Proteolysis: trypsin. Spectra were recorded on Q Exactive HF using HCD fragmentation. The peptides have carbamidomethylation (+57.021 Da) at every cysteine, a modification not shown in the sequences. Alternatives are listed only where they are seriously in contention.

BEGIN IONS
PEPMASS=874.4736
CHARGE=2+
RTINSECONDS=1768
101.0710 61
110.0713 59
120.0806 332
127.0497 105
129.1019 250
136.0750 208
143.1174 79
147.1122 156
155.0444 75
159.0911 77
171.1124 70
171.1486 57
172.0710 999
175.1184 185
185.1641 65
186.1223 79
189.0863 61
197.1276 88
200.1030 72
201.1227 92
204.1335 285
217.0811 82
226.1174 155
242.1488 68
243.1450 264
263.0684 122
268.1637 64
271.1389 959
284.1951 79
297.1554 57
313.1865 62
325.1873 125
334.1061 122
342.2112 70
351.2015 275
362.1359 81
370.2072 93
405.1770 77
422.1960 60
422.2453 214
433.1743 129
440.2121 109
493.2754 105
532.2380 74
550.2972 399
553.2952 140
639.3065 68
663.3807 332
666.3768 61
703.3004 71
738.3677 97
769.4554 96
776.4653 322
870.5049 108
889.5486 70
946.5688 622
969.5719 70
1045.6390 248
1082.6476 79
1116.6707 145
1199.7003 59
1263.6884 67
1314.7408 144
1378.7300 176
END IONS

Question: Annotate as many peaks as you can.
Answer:
147.1122 → y1
204.1335 → y2
351.2015 → y3
493.2754 → y5
550.2972 → y6
663.3807 → y7
776.4653 → y8
889.5486 → y9
946.5688 → y10
1045.6390 → y11
1116.6707 → y12
1378.7300 → y14
172.0710 → b2
271.1389 → b3
370.2072 → b4
703.3004 → b7
129.1019 → y1-H2O
186.1223 → y2-H2O
1314.7408 → y14-CH4SO
155.0444 → b2-NH3
639.3065 → b7-CH4SO
243.1450 → a3
342.2112 → a4
143.1174 → internal-AV-CO
171.1124 → internal-AV
200.1030 → internal-GAA
242.1488 → internal-IGA
263.0684 → internal-DM(+15.99)
284.1951 → internal-GII
313.1865 → internal-NVV
334.1061 → internal-DM(+15.99)A
362.1359 → internal-VDM(+15.99)
433.1743 → internal-VDM(+15.99)A
120.0806 → immonium F

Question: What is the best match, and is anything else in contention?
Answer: GNVVDM(+15.99)AVGIIIGAAFGK
Confidence in the match: almost certain
Other contenders: n/a

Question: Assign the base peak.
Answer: Identity of m/z 172.0710: b2 - the first 2 residues (GN), charge 1+.